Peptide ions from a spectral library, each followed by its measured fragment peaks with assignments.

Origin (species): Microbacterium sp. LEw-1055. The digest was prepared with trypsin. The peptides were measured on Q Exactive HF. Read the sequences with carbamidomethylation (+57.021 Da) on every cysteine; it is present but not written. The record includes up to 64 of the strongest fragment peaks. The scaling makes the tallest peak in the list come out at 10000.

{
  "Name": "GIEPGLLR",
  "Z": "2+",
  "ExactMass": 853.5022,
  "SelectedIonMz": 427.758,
  "m_z": [143.118, 86.097, 171.113, 555.362, 70.066, 102.056, 175.119, 72.081, 288.203, 75.056, 458.308, 213.394, 84.045, 181.095, 268.165, 209.091, 120.081, 155.082, 351.200, 127.086],
  "I": [10000, 3103, 2920, 2688, 1808, 1505, 1442, 1249, 1024, 941, 940, 467, 355, 318, 312, 308, 286, 263, 260, 232],
  "annotation": ["a2", "imm(L/I)", "b2", "y5", "imm(P)", "imm(E)", "y1", "", "y2", "", "y4", "", "imm(E-H2O)", "", "int. PGL", "", "", "int. PG", "", "int. PG-CO"]
}
Est. probability: 99%